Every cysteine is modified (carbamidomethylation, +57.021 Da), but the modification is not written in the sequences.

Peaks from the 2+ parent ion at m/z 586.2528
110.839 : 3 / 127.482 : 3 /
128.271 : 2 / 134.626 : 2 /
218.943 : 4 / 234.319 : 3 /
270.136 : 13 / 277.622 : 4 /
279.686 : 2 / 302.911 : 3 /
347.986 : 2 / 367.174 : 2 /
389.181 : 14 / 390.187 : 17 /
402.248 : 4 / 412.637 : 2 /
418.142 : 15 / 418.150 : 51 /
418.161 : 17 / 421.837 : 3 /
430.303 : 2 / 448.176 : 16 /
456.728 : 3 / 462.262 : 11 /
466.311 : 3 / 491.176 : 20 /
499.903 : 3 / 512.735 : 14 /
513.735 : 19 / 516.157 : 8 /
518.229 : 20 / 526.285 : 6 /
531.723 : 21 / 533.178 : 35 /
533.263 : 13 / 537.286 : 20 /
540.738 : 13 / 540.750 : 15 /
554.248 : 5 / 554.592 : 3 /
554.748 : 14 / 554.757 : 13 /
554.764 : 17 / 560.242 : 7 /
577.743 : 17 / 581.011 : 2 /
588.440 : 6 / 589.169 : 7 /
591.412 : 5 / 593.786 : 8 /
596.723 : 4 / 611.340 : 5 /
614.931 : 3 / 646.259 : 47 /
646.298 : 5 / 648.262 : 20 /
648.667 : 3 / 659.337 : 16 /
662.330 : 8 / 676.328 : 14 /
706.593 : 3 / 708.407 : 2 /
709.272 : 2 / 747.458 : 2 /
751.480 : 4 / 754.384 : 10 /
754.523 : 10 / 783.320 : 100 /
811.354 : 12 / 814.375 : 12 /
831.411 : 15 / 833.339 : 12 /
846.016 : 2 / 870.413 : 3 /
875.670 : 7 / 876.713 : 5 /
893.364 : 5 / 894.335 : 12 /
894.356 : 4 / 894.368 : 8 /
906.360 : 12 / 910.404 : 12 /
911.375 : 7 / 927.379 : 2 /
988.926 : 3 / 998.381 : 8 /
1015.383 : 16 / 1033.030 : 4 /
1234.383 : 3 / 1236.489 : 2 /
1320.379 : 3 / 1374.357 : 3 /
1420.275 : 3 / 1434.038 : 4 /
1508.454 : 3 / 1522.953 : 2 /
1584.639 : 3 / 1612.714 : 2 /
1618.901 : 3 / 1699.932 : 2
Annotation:
y2 +Y[Phospho]R	418.15
y3 +D	533.18
y4 +I	646.26
y5 +H	783.32
y6 +Q	911.38
y7++ +L	512.74
b3 +M[Oxidation]LQ	389.18
y6-H2O	893.36
y6-NH3	894.36
prec-NH3++	577.74
Possible peptides:
  M[Oxidation]LQHIDY[Phospho]R, 99%
PTMs: oxidation on M1 and phosphorylation on Y7; Theoretical neutral mass: 1170.4893 Da; Precursor mass error: +1.5 ppm; Explained intensity: 30%; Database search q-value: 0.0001; Neutral mass: 1170.491 Da; Order not fixed by the main ion series: Y7-R8

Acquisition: The biological material was derived from Homo sapiens. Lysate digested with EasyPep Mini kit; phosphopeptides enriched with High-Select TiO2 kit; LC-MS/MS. Experimental condition: strain: HEK293T; material: cell lysate; extract: TiO2 phosphopeptide enrichment. Proteolytic enzyme: trypsin.